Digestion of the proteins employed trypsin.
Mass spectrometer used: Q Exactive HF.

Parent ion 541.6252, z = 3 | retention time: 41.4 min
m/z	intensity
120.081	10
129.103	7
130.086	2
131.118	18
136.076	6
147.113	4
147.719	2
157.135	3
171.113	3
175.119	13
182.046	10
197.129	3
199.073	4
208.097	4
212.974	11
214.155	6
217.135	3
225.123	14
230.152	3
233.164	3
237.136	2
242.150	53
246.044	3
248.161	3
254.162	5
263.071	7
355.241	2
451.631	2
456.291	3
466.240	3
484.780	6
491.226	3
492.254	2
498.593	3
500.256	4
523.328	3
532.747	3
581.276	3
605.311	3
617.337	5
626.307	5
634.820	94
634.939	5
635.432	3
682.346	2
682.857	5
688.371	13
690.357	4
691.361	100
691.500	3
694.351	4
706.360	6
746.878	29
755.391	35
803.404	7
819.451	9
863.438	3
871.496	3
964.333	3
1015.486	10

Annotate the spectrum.
175.119 [y1+], 214.155 [a2+], 225.123 [b2-NH3+], 242.150 [b2+], 254.162 [int(PR)], 466.240 [int(PRPD)], 617.337 [y5+], 626.307 [y11-NH3++], 634.820 [y11++], 688.371 [y6+], 691.361 [y12++], 746.878 [y13-NH3++], 755.391 [y13++], 803.404 [y7+], 1015.486 [y9+]

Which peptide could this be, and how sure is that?
IQIPRPDDASNQIR [99%]

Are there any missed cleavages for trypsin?
Zero missed sites.

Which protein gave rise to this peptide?
Vigilin (HDLBP, A0A3Q1NND0), residues 184 to 197.

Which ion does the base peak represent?
At m/z 691.361: y12++, corresponding to the last 12 residues (IPRPDDASNQIR), charge 2+.